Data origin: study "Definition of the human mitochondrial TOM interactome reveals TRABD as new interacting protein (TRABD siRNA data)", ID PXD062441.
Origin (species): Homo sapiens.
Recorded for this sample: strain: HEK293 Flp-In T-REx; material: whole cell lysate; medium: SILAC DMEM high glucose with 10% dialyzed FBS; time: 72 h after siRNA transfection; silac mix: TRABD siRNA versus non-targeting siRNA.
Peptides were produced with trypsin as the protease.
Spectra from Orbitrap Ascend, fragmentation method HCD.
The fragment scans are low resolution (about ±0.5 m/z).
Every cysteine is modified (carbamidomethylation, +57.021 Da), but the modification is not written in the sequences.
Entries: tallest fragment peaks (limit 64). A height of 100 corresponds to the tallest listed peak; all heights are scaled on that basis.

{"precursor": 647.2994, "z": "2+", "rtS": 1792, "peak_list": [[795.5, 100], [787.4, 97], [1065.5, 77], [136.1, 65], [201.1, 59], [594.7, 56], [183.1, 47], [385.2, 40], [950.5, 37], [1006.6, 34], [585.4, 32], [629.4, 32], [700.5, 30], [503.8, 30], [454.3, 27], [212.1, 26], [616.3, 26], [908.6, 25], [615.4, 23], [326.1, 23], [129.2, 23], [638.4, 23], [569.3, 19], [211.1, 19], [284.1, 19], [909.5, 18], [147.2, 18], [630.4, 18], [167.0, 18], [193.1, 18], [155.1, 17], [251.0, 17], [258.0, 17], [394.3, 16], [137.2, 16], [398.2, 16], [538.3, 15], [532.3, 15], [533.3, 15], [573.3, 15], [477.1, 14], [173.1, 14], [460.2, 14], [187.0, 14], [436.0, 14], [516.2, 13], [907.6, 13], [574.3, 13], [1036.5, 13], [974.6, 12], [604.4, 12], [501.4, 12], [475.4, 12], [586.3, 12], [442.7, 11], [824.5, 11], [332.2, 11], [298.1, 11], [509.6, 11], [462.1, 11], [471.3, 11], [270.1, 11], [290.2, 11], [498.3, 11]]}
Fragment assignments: 155.1 is y1 +K[Label:13C(6)15N(2)], 284.1 is y2 +E, 385.2 is y3 +T, 498.3 is y4 +L, 585.4 is y5 +S, 700.5 is y6 +D, 787.4 is y7 +S, 394.3 is y7++, 950.5 is y8 +Y, 1065.5 is y9 +D, 211.1 is b2-H2O, 326.1 is b3-H2O, 201.1 is a2, 638.4 is p-H2O++, 136.1 is imm Y, 586.3 is y5 iso1
First choice: EVDYSDSLTEK[Label:13C(6)15N(2)] (very high, 99%)
PTMs: a heavy SILAC label on K11; Chemical formula: C48[13C]6H84N10[15N]2O24; Calculated monoisotopic mass: 1292.5863 Da; Mass error: -1.6 ppm; Backbone bonds with an ion: 9 of 10; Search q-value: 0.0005; Observed mass: 1292.584 Da; Order not fixed by the main ion series: E1-V2